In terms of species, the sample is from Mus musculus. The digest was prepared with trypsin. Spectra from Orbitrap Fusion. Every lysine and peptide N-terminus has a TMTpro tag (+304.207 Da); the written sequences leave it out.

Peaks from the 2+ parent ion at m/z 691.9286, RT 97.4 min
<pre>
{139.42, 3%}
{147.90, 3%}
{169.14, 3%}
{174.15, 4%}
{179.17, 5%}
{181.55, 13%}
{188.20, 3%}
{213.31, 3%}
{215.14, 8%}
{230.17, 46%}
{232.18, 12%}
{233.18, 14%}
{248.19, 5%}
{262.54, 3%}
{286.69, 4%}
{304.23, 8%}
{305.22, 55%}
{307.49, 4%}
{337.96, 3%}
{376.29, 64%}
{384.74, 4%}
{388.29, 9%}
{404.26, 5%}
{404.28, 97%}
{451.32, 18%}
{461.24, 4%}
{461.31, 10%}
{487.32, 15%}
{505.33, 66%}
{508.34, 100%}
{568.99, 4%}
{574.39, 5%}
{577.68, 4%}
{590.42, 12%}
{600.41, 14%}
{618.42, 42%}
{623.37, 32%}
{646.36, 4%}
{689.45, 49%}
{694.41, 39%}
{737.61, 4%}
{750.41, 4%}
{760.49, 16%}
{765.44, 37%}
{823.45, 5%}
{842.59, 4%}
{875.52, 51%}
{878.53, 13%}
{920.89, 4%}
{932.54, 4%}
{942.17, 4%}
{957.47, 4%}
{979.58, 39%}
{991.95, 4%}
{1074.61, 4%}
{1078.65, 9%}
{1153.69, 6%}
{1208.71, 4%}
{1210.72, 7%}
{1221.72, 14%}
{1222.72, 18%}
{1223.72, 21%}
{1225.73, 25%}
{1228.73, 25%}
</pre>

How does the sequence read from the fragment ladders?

The precursor sits at m/z 691.9286 with charge 2+, so the neutral mass is 1381.843 Da.

The y-ion series, read from the C-terminus, with a start of 19.018 (water plus a proton):
y1 451.32: +432.30 = K(+304.21)
y2 508.34: +57.02 = G
y3 623.37: +115.03 = a gap consistent with D
y4 694.41: +71.04 = A
y5 765.44: +71.03 = A
y6 878.53: +113.09 = L/I
y7 979.58: +101.05 = T
From the final y ion to the full peptide (MH+): 403.27 = V with the terminal +304.21

b ladder from the N-terminus, baseline proton = 1.007:
b1 404.28: +403.27 = V with the terminal +304.21
b2 505.33: +101.05 = T
b3 618.42: +113.09 = L/I
b4 689.45: +71.03 = A
b5 760.49: +71.04 = A
b6 875.52: +115.03 = a gap consistent with D
b7 932.54: +57.02 = G
Gap between the last b ion and the whole peptide (MH+, less water): 432.30 = K(+304.21)

These steps get as far as VTLAA<115.03>GK, leaving the gaps open. L stands for leucine or isoleucine, which have the same mass.

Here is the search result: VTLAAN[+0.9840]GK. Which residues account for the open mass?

115.03 = N[+0.9840] (calculated 115.027)
Peptide mass: 1381.843 Da (calculated).

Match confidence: almost certain, 99%
Fragment ions: 508.34 (y2); 404.28 (b1); 505.33 (b2); 376.29 (a1); 305.22 (whole tag); 875.52 (b6); 689.45 (b4); 618.42 (b3); 694.41 (y4); 979.58 (y7); 765.44 (y5); 623.37 (y3); 451.32 (y1); 760.49 (b5); 487.32 (b2-H2O); 600.41 (b3-H2O); 878.53 (y6); 590.42 (a3); 215.14 (int TL); 932.54 (b7)